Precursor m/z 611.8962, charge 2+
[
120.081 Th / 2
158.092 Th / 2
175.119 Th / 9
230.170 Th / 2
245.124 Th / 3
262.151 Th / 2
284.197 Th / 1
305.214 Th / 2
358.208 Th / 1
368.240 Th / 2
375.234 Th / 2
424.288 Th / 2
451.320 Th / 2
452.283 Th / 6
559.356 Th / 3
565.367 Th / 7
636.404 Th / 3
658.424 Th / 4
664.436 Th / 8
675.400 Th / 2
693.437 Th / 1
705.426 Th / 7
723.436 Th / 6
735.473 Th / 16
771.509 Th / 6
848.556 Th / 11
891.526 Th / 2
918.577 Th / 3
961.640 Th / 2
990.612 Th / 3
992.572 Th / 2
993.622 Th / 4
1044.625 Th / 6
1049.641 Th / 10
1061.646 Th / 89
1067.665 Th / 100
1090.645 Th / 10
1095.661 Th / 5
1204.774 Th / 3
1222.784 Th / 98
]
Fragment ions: y1 +R at 175.119, y2 +S at 262.151, y3 +I at 375.234, y5 +AL at 559.356, y6 +V at 658.424, y7 +L at 771.509, b1 +[TMTpro]-F at 452.283, b2 +L at 565.367, b3 +V at 664.436, b4 +A at 735.473, b5 +L at 848.556, b6 +I at 961.640, y1-NH3 at 158.092, y2-NH3 at 245.124, y3-NH3 at 358.208, a1 at 424.288, prec at 1222.784, imm F at 120.081, whole tag at 305.214
Rank 1: [TMTpro]-FLVALISR (prob. 0.99)
Modified residues: a TMTpro tag on the N-terminus; Elemental formula: C52[13C]7H100N12[15N]2O13; Precursor mass error: +0.7 ppm; Bonds covered: 7 of 7; Measured neutral mass: 1221.778 Da; Order not fixed by the main ion series: none

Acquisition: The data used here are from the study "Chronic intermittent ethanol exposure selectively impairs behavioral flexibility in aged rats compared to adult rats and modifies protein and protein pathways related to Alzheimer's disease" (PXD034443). The sample was prepared from Rattus norvegicus. The sample: material: hippocampus; time: young adult (8 weeks old at start); tmt mix: ethanol gavage and water gavage rats; fraction: 12. Proteins were proteolysed with trypsin. What were the spectra measured on? Q Exactive HF.